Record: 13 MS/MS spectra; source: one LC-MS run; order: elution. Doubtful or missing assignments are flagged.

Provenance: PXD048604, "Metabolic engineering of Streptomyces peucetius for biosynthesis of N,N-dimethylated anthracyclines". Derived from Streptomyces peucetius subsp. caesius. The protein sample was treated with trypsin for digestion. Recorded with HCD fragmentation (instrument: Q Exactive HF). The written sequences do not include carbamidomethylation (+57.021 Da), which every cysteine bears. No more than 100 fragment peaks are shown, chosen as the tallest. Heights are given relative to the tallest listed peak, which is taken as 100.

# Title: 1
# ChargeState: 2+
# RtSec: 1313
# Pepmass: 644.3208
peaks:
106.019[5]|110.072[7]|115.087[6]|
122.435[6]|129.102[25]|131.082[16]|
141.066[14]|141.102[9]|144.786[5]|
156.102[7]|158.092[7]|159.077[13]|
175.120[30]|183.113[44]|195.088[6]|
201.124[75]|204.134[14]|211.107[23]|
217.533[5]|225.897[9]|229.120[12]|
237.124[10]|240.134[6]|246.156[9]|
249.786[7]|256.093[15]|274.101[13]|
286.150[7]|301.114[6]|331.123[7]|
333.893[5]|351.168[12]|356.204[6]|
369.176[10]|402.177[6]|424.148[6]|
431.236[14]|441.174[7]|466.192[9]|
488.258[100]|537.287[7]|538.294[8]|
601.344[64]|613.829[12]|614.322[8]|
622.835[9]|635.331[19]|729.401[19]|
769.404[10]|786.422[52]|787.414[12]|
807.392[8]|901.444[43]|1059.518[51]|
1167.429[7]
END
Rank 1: EVGTDGQLGGQAR
Reliability: secure
Assigned peaks: 175.120 is y1, 246.156 is y2, 431.236 is y4, 488.258 is y5, 601.344 is y6, 729.401 is y7, 786.422 is y8, 901.444 is y9, 1059.518 is y11, 229.120 is b2, 158.092 is y1-NH3, 356.204 is y3-H2O, 211.107 is b2-H2O, 369.176 is b4-H2O, 201.124 is a2, 131.082 is int. GT-CO, 141.066 is int. GT-H2O, 159.077 is int. GT, 301.114 is int. DGQ, 331.123 is int. GTDG

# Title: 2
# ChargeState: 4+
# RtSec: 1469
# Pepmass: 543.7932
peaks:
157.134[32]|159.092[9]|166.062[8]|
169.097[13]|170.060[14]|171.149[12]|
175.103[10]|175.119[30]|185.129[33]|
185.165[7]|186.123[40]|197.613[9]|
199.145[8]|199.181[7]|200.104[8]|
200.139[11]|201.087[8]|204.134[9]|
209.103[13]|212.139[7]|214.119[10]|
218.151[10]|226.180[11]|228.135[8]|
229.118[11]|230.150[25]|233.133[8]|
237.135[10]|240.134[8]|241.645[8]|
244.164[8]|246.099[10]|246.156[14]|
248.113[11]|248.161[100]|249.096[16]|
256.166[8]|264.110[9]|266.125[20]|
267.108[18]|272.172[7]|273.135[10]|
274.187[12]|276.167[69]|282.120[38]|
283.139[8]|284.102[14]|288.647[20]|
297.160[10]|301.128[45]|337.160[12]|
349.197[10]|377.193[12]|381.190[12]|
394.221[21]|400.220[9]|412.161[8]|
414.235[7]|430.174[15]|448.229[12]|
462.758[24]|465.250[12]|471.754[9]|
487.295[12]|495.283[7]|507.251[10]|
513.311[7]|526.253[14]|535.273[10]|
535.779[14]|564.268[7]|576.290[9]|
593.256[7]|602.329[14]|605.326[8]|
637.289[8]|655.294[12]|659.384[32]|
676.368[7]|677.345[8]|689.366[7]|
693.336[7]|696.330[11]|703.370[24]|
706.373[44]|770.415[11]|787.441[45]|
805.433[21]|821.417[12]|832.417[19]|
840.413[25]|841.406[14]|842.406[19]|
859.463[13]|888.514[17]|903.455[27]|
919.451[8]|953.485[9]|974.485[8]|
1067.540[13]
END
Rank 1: none found

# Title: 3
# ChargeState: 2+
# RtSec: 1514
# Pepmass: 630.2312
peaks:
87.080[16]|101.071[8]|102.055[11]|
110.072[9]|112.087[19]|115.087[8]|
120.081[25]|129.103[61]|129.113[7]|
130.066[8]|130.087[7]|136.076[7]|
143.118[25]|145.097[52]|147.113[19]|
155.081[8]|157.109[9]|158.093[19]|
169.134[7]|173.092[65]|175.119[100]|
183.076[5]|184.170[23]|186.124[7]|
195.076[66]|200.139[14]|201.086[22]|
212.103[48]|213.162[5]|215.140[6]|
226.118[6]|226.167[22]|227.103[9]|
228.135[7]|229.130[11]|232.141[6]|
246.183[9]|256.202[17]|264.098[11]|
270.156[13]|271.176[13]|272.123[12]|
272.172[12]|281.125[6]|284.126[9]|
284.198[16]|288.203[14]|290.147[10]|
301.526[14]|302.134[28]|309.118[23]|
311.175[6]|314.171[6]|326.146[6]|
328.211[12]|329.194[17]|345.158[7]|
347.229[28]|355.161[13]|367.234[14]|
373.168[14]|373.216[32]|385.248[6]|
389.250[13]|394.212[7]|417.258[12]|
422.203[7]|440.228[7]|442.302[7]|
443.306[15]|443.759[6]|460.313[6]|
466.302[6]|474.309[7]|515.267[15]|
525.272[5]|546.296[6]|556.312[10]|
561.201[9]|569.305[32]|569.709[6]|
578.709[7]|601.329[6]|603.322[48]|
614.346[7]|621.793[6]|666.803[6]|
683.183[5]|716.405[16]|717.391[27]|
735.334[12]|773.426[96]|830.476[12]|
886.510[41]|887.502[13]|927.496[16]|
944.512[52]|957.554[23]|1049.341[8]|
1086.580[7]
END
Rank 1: unidentified

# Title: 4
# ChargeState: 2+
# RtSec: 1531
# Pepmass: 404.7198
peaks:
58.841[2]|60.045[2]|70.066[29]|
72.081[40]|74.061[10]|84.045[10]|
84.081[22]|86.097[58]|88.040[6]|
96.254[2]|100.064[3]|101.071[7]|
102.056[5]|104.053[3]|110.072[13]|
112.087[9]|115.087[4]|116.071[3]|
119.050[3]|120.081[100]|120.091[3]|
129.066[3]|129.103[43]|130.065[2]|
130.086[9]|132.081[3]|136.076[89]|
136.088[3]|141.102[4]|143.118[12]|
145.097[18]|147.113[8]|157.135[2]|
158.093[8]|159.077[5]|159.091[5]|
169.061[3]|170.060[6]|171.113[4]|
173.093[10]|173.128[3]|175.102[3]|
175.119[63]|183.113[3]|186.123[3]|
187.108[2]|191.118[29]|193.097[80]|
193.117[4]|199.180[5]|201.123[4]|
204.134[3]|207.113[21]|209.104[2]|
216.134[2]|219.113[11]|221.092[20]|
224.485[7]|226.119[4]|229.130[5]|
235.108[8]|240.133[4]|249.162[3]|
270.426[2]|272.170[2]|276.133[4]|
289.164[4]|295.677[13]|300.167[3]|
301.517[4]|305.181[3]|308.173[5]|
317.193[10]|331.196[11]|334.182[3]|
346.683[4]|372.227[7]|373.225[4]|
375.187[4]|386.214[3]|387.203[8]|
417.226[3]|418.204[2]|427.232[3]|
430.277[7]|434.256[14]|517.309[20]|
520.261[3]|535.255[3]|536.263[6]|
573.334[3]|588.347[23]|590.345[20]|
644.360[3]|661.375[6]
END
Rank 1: GYASLAAR
Reliability: favoured
Assigned peaks: 175.119 is y1, 317.193 is y3, 430.277 is y4, 517.309 is y5, 588.347 is y6, 221.092 is b2, 158.093 is y1-NH3, 229.130 is y2-NH3, 300.167 is y3-NH3, 193.097 is a2, 60.045 is imm S, 86.097 is imm L/I, 112.087 is imm R-NH3, 136.076 is imm Y

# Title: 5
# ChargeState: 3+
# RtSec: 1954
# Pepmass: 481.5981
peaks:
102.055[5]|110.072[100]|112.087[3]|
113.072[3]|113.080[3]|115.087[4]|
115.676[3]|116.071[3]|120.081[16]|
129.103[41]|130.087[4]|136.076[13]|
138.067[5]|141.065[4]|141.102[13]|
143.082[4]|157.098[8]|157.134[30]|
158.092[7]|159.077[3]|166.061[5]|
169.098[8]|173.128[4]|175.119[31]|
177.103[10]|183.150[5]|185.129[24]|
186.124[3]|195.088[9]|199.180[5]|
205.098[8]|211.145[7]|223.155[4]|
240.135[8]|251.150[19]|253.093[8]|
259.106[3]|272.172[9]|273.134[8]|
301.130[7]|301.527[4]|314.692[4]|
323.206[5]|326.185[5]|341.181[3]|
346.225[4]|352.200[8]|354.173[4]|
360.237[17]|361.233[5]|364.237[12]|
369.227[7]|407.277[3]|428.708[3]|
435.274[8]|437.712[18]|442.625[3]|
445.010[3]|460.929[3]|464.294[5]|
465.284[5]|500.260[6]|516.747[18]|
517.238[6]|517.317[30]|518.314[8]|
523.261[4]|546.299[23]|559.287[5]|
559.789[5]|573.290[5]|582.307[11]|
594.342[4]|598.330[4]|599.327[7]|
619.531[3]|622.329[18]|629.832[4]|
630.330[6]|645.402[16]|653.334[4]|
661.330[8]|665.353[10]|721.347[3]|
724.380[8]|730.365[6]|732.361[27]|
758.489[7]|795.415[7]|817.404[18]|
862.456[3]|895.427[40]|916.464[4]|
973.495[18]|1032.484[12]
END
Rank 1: no confident match
A peptide near this m/z would explain some peaks: VGGGSLGVSMVSHTR [z=3] - 157.098 is b2, 175.119 is y1, 500.260 is y4, 599.327 is y5, 730.365 is y6, 916.464 is y8, 973.495 is y9

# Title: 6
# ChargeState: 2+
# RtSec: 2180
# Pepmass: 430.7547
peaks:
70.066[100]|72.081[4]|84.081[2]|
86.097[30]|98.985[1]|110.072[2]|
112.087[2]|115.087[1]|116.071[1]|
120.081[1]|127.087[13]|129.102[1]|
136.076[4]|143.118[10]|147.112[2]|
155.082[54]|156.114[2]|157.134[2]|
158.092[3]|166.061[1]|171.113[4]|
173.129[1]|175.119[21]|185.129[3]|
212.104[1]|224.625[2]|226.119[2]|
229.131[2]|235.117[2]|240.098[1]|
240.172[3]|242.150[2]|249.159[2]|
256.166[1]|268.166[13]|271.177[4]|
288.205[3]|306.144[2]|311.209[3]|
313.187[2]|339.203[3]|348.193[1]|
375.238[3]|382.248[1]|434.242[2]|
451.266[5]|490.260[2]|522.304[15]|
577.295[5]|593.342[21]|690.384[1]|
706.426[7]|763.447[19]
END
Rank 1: PGLAAYLR
Reliability: probable
Assigned peaks: 175.119 is y1, 288.205 is y2, 451.266 is y3, 522.304 is y4, 593.342 is y5, 706.426 is y6, 763.447 is y7, 155.082 is b2, 268.166 is b3, 339.203 is b4, 158.092 is y1-NH3, 271.177 is y2-NH3, 434.242 is y3-NH3, 127.087 is a2, 240.172 is a3, 311.209 is a4, 143.118 is int. GL-CO, 157.134 is int. LA-CO, 171.113 is int. GL, 185.129 is int. LA, 242.150 is int. GLA, 256.166 is int. LAA, 306.144 is int. AAY, 313.187 is int. GLAA, 348.193 is int. AYL, 70.066 is imm P, 86.097 is imm L/I, 112.087 is imm R-NH3, 136.076 is imm Y

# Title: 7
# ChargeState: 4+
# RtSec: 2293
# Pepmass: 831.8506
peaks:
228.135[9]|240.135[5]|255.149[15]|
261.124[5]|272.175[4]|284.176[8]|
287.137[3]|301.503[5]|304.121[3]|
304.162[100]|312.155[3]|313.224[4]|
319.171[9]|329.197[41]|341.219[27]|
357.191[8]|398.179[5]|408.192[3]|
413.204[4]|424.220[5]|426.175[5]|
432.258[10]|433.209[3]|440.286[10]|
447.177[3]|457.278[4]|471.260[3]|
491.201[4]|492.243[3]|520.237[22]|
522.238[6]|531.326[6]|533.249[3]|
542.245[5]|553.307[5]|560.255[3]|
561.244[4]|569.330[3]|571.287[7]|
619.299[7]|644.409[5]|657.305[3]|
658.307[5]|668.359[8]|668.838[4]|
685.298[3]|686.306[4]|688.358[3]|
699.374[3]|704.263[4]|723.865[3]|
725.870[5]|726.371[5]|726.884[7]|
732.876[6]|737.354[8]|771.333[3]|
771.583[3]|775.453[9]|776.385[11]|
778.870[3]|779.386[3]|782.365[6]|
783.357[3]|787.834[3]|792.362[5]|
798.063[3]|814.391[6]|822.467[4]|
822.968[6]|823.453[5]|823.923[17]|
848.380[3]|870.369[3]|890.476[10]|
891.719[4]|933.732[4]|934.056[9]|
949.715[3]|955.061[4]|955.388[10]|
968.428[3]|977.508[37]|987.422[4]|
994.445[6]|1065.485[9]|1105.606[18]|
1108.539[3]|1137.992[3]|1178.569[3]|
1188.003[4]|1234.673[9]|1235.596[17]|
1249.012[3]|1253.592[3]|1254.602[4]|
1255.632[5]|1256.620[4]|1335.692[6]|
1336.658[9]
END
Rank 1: unassigned

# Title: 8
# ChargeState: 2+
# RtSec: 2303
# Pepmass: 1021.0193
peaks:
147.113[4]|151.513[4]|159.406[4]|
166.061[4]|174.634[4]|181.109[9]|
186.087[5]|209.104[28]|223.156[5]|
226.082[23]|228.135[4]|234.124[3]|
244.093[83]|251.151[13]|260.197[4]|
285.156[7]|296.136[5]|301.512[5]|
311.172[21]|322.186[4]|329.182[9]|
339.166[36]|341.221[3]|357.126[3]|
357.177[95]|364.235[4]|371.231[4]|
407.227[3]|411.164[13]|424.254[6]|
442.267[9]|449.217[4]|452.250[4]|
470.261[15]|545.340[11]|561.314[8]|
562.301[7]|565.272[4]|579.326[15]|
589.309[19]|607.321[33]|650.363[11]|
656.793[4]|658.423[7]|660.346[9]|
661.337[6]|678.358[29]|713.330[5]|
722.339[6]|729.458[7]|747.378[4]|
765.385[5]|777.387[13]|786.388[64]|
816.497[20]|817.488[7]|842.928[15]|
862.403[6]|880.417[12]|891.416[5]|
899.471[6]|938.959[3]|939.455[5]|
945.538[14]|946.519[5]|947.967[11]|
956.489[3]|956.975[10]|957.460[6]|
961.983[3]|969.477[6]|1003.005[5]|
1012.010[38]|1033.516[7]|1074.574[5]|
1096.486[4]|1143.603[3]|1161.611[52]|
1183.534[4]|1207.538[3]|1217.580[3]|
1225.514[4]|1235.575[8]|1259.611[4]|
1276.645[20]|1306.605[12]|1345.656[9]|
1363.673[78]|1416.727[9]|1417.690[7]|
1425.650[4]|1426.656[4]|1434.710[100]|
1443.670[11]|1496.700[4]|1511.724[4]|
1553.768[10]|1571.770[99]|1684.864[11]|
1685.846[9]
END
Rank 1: ENLIHASDSEESAIRELK
Reliability: secure
Assigned peaks: 147.113 is y1, 260.197 is y2, 545.340 is y4, 658.423 is y5, 729.458 is y6, 816.497 is y7, 945.538 is y8, 1074.574 is y9, 1161.611 is y10, 1276.645 is y11, 1363.673 is y12, 1434.710 is y13, 1571.770 is y14, 786.388 is y14 2+, 1684.864 is y15, 842.928 is y15 2+, 899.471 is y16 2+, 956.489 is y17 2+, 244.093 is b2, 357.177 is b3, 470.261 is b4, 607.321 is b5, 678.358 is b6, 765.385 is b7, 880.417 is b8, 1096.486 is b10, 656.793 is b12 2+, 1496.700 is b14, 891.416 is b16 2+, 947.967 is b17 2+, 371.231 is y3-H2O, 1143.603 is y10-H2O, 1259.611 is y11-NH3, 1345.656 is y12-H2O, 1417.690 is y13-NH3, 1553.768 is y14-H2O, 777.387 is y14-H2O 2+, 226.082 is b2-H2O, 339.166 is b3-H2O, 452.250 is b4-H2O, 589.309 is b5-H2O, 660.346 is b6-H2O, 661.337 is b6-NH3, 747.378 is b7-H2O, 862.403 is b8-H2O, 938.959 is b17-H2O 2+, 939.455 is b17-NH3 2+, 329.182 is a3, 442.267 is a4, 579.326 is a5, 650.363 is a6, 1012.010 is precursor-H2O 2+, 181.109 is int. HA-CO, 209.104 is int. HA, 223.156 is int. IH-CO, 228.135 is int. NL, 251.151 is int. IH, 296.136 is int. HAS, 322.186 is int. IHA, 341.221 is int. NLI, 364.235 is int. LIH, 411.164 is int. HASD

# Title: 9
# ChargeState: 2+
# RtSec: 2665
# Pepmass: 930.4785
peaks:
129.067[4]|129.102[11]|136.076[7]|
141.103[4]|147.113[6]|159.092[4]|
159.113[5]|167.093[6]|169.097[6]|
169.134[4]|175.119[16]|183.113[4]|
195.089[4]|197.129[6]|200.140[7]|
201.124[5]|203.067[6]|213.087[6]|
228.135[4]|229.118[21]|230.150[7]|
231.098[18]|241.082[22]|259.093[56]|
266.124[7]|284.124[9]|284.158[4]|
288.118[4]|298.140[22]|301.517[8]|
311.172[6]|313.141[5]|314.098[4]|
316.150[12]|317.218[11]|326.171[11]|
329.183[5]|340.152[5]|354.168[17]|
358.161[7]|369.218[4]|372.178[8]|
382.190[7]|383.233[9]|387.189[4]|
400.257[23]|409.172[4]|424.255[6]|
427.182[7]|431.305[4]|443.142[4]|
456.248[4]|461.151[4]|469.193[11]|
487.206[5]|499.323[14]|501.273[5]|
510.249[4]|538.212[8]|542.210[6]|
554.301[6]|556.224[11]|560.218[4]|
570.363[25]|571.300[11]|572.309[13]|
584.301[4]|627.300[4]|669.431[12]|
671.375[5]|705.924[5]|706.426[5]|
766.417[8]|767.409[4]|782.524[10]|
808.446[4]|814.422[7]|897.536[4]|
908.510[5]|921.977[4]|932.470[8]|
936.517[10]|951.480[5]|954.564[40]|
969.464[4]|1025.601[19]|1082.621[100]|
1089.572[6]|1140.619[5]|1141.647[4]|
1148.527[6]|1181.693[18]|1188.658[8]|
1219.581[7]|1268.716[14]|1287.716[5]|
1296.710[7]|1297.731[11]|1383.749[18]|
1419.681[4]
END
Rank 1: no confident match

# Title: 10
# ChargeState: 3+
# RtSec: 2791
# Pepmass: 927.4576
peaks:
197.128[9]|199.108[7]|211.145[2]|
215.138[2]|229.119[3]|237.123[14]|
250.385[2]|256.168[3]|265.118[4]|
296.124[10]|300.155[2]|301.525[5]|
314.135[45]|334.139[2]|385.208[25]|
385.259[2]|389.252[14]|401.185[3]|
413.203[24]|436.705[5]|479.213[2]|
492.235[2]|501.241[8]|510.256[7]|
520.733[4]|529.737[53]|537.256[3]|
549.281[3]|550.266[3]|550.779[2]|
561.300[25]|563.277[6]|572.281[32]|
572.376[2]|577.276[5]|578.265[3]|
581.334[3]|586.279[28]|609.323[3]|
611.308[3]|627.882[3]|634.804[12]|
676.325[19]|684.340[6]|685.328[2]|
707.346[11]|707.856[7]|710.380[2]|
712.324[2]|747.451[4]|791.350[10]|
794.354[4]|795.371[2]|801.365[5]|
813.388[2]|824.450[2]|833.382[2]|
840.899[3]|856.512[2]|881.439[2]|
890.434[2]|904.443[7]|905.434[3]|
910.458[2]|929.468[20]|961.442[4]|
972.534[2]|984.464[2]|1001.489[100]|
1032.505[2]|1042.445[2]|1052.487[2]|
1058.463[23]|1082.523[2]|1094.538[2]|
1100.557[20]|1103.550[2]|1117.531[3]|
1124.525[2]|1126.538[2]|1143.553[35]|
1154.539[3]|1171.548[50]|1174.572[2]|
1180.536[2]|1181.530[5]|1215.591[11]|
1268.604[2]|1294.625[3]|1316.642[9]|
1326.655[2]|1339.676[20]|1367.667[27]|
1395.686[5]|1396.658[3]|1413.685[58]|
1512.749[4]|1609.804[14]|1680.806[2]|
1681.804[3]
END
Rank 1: TYAGRHDAEGIPVPTDVPLDDGDTIR
Reliability: secure
Assigned peaks: 389.252 is y3, 561.300 is y5, 676.325 is y6, 791.350 is y7, 904.443 is y8, 1001.489 is y9, 501.241 is y9 2+, 1100.557 is y10, 550.779 is y10 2+, 1215.591 is y11, 1316.642 is y12, 1413.685 is y13, 707.346 is y13 2+, 1512.749 is y14, 1609.804 is y15, 265.118 is b2, 549.281 is b5, 801.365 is b7, 401.185 is b7 2+, 436.705 is b8 2+, 1058.463 is b10, 529.737 is b10 2+, 1171.548 is b11, 586.279 is b11 2+, 1268.604 is b12, 634.804 is b12 2+, 1367.667 is b13, 684.340 is b13 2+, 1680.806 is b16, 840.899 is b16 2+, 890.434 is b17 2+, 984.464 is y9-NH3, 1395.686 is y13-H2O, 1396.658 is y13-NH3, 520.733 is b10-H2O 2+, 577.276 is b11-H2O 2+, 881.439 is b17-H2O 2+, 1294.625 is b25-H2O 2+, 237.123 is a2, 1143.553 is a11, 1339.676 is a13, 197.128 is int. PV, 199.108 is int. PT, 211.145 is int. IP, 215.138 is int. TI, 229.119 is int. LD, 296.124 is int. PTD-H2O, 300.155 is int. EGI, 314.135 is int. PTD, 413.203 is int. VPTD, 510.256 is int. PVPTD, 609.323 is int. PVPTDV, 1681.804 is b16 isotope

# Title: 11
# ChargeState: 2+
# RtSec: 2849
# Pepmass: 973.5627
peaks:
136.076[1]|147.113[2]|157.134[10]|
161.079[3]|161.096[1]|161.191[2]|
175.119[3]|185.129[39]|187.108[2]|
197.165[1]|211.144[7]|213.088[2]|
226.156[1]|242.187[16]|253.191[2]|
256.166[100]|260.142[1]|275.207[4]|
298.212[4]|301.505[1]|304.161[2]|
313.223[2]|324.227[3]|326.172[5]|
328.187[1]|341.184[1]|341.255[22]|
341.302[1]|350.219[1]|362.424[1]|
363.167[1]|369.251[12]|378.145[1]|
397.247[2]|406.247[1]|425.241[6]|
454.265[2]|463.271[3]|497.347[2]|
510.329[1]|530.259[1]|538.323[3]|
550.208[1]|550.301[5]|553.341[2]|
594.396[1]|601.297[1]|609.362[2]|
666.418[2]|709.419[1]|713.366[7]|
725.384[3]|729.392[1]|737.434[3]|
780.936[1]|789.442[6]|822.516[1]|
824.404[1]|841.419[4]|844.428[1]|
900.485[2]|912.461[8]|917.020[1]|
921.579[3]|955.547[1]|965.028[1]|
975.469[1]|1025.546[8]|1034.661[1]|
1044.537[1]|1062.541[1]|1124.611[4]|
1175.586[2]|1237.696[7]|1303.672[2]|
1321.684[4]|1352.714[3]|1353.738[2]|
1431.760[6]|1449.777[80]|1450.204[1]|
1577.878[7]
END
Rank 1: IAALKPDLVIAQYSGMKK
Reliability: secure
Assigned peaks: 147.113 is y1, 275.207 is y2, 406.247 is y3, 463.271 is y4, 550.301 is y5, 713.366 is y6, 841.419 is y7, 912.461 is y8, 1025.546 is y9, 1124.611 is y10, 1237.696 is y11, 1352.714 is y12, 1449.777 is y13, 725.384 is y13 2+, 1577.878 is y14, 789.442 is y14 2+, 917.020 is y17 2+, 185.129 is b2, 256.166 is b3, 369.251 is b4, 497.347 is b5, 594.396 is b6, 709.419 is b7, 822.516 is b8, 921.579 is b9, 1034.661 is b10, 824.404 is y7-NH3, 1431.760 is y13-H2O, 780.936 is y14-NH3 2+, 157.134 is a2, 341.255 is a4, 213.088 is int. PD, 226.156 is int. KP, 242.187 is int. LK, 260.142 is int. MK, 313.223 is int. ALK, 326.172 is int. PDL, 328.187 is int. DLV, 341.184 is int. KPD, 363.167 is int. AQY, 425.241 is int. PDLV, 454.265 is int. LKPD, 538.323 is int. PDLVI, 609.362 is int. PDLVIA, 136.076 is imm Y

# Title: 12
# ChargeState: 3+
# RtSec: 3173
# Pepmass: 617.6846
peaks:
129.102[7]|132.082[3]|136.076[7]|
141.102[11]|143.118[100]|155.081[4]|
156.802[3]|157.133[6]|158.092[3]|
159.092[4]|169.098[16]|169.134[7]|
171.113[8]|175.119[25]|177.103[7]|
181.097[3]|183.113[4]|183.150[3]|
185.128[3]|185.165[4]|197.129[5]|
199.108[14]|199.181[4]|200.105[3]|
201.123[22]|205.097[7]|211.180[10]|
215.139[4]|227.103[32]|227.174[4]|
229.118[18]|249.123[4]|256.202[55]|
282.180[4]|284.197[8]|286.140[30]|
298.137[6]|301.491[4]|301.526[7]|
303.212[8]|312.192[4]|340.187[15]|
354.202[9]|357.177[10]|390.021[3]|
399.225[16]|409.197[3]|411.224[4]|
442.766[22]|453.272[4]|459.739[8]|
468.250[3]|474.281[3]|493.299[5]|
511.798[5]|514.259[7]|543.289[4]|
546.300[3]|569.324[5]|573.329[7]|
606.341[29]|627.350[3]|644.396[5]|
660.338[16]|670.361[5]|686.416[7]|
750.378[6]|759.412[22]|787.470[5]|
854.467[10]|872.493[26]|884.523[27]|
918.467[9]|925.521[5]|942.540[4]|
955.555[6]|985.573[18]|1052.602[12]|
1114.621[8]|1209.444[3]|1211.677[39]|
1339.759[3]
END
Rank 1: unknown

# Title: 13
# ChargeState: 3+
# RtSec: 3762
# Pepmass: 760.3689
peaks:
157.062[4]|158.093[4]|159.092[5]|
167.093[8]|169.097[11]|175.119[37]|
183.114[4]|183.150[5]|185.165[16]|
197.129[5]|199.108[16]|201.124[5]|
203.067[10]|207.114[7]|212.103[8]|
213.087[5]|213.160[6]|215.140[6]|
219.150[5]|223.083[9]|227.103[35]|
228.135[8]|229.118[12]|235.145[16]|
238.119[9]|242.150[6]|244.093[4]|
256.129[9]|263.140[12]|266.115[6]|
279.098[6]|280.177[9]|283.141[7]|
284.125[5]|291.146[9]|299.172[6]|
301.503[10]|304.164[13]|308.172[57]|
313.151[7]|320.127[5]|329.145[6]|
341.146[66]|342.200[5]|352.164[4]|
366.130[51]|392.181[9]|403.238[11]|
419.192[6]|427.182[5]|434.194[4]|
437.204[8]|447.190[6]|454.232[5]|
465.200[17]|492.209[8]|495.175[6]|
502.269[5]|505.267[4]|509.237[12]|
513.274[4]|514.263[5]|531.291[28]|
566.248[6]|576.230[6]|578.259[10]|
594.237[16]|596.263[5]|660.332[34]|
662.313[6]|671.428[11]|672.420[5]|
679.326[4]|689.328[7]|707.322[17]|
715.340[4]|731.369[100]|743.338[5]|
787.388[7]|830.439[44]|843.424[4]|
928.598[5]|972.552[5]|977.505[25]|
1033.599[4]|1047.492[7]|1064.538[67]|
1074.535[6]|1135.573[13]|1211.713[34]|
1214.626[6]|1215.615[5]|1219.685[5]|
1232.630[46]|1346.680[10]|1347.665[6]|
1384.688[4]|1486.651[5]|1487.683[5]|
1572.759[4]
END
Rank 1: SDYVELPENPASFVAEQVER
Reliability: secure
Assigned peaks: 175.119 is y1, 304.164 is y2, 403.238 is y3, 531.291 is y4, 660.332 is y5, 731.369 is y6, 830.439 is y7, 977.505 is y8, 1064.538 is y9, 1135.573 is y10, 1232.630 is y11, 1346.680 is y12, 1572.759 is y14, 843.424 is y15 2+, 203.067 is b2, 366.130 is b3, 465.200 is b4, 594.237 is b5, 707.322 is b6, 158.093 is y1-NH3, 513.274 is y4-H2O, 514.263 is y4-NH3, 1047.492 is y9-NH3, 1214.626 is y11-H2O, 1215.615 is y11-NH3, 447.190 is b4-H2O, 576.230 is b5-H2O, 689.328 is b6-H2O, 437.204 is a4, 566.248 is a5, 169.097 is int. PA, 199.108 is int. PE-CO, 201.124 is int. VE-CO, 212.103 is int. NP, 227.103 is int. PE, 228.135 is int. QV, 229.118 is int. VE, 235.145 is int. YV-CO, 238.119 is int. PAS-H2O, 244.093 is int. EN, 256.129 is int. PAS, 263.140 is int. YV, 279.098 is int. DY, 283.141 is int. NPA, 329.145 is int. AEQ, 341.146 is int. PEN, 342.200 is int. VEL, 392.181 is int. YVE, 454.232 is int. LPEN, 502.269 is int. PASFV, 505.267 is int. YVEL, 509.237 is int. PENPA